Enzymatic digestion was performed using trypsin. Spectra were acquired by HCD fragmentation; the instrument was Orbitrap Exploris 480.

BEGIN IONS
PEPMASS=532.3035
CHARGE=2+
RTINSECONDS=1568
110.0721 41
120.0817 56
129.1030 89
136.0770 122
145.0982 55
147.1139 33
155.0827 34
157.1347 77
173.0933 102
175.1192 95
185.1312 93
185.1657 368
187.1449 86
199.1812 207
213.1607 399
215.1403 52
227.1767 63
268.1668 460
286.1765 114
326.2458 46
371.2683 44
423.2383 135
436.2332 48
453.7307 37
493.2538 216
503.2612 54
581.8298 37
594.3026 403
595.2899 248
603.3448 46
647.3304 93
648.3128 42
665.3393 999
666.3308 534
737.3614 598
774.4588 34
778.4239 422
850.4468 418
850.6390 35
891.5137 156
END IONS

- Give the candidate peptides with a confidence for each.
  ATLIATGGFGR
Match probability: 99%

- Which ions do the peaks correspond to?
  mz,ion
175.1192,y1
436.2332,y4
493.2538,y5
594.3026,y6
665.3393,y7
778.4239,y8
891.5137,y9
173.0933,b2
286.1765,b3
647.3304,y7-18
648.3128,y7-17
155.0827,b2-18
268.1668,b3-18
145.0982,a2
157.1347,internal IA-28
185.1312,internal IA
187.1449,internal TL-28
199.1812,internal LI-28
215.1403,internal TL
227.1767,internal LI
120.0817,F immonium

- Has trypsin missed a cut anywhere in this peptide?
  None.